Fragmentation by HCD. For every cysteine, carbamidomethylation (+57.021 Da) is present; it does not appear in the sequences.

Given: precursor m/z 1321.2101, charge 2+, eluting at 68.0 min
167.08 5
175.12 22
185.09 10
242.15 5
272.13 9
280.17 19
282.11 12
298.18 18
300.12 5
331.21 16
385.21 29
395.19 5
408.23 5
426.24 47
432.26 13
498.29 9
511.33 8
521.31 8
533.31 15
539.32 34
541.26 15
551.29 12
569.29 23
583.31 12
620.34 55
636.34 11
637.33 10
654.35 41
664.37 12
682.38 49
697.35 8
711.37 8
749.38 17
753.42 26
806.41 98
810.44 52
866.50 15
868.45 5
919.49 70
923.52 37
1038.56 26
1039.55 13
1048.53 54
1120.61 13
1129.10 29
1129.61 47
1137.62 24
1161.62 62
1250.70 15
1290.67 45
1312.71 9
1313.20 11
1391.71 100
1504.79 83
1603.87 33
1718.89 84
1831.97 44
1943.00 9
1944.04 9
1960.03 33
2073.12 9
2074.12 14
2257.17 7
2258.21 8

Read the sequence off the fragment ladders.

The neutral mass is 2640.406 Da for the 2+ precursor at m/z 1321.2101.

The y-ion series, read from the C-terminus, with a start of 19.018 (water plus a proton):
y1 175.12: +156.10 = R
y ion 331.21: +156.09 = a gap that fits R, or G + V (order open)
y ion 432.26: +101.05 = T
y ion 533.31: +101.05 = T
y ion 620.34: +87.03 = S
y ion 749.38: +129.04 = E
y ion 806.41: +57.03 = G
y ion 919.49: +113.08 = L/I
y ion 1048.53: +129.04 = E
y ion 1161.62: +113.09 = L/I
y ion 1290.67: +129.05 = E
y ion 1391.71: +101.04 = T
y ion 1504.79: +113.08 = L/I
y ion 1603.87: +99.08 = V
y ion 1718.89: +115.02 = D
y ion 1831.97: +113.08 = L/I
y ion 1960.03: +128.06 = Q
y ion 2073.12: +113.09 = L/I
From the final y ion to the whole peptide (MH+): 568.29 = a gap, left open

With a proton (1.007) as the starting point, the b ladder from the N-terminus reads:
b ion 385.21: +384.20 = a gap, left open
b ion 569.29: +184.08 = a gap that fits P + S (order open)
b ion 682.38: +113.09 = L/I
b ion 810.44: +128.06 = Q
b ion 923.52: +113.08 = L/I
b ion 1038.56: +115.04 = D
b ion 1137.62: +99.06 = V
b ion 1250.70: +113.08 = L/I

That gives (384.20 Da)(184.08 Da)LQLDVLTELELGESTT(156.09 Da)R; these steps do not settle the rest. L is written for L/I.

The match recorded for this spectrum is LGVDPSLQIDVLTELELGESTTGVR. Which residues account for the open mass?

LGVD weighs 384.201, for the gap of 384.20.
PS weighs 184.085, for the gap of 184.08.
GV weighs 156.090, for the gap of 156.09.
Its calculated mass is 2640.386 Da, and the precursor gives 2640.406.

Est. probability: 99%
Assignments: 1391.71 (y13), 806.41 (y8), 1718.89 (y16), 1504.79 (y14), 919.49 (y9), 1161.62 (y11), 620.34 (y6), 1048.53 (y10), 810.44 (b8), 682.38 (b7), 1129.61 (y21++ 13C), 426.24 (internal-PSLQ), 1290.67 (y12), 1831.97 (y17), 654.35 (internal-PSLQID), 923.52 (b9), 539.32 (internal-PSLQI), 1603.87 (y15), 1960.03 (y18), 385.21 (b4), 1129.10 (y21++), 1038.56 (b10), 1137.62 (b11), 569.29 (b6), 175.12 (y1), 280.17 (internal-PSL-H2O), 298.18 (internal-PSL), 749.38 (y7), 331.21 (y3), 533.31 (y5), 1250.70 (b12), 2074.12 (y19 13C), 1120.61 (b11-NH3), 432.26 (y4), 282.11 (internal-DPS-H2O), 664.37 (b7-H2O), 551.29 (b6-H2O), 185.09 (internal-PS), 1943.00 (y18-NH3), 2073.12 (y19), 272.13 (internal-GVD), 300.12 (internal-DPS), 167.08 (internal-PS-H2O), 242.15 (internal-LQ)